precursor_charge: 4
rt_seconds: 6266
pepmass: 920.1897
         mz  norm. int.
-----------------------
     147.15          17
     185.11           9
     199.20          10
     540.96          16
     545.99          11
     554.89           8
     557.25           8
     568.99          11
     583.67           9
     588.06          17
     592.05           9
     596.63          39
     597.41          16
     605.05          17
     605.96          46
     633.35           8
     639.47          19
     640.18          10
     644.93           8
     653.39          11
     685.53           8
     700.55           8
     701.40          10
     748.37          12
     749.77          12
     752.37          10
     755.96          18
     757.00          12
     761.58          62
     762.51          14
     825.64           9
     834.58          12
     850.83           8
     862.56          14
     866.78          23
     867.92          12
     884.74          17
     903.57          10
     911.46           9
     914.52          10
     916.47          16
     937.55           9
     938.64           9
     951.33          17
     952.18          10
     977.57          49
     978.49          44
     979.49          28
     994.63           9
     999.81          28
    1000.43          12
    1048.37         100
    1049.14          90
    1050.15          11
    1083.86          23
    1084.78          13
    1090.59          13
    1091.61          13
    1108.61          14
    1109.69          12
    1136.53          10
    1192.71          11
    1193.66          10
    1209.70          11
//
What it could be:
1. AIDQETEEVQQQLAPPPPGHSAFAPEFQQTDSGK | very likely, 90%
PTMs: none
Chemical formula: C160H241N43O57
Calculated monoisotopic mass: 3676.7281 Da
Precursor error: +0.4 ppm
Share of listed intensity explained: 26%
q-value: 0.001
From protein: Apolipoprotein A-V (APOA5, Q6Q788)
Taxon: Homo sapiens
Precursor neutral mass: 3676.730 Da
Labelled peaks: y20++ = 1048.37, b18-H2O++ = 977.57, y19++ = 999.81, y21++ or b20++ = 1083.86, y1+ = 147.15, y18++ = 951.33, b8+ = 916.47, y10++ = 568.99, y10+ = 1136.53, y15++ = 825.64, b2+ = 185.11, b5+ = 557.25

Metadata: The sample was sourced from Homo sapiens. The sample: material: neuron-derived exosomes from blood plasma; extract: L1CAM immunocapture, S-trap tryptic digest. Proteolysis was carried out with trypsin. The peptide ions were fragmented by HCD; the mass spectrometer was Orbitrap Fusion. Expect fragment mass errors of up to 0.5 m/z.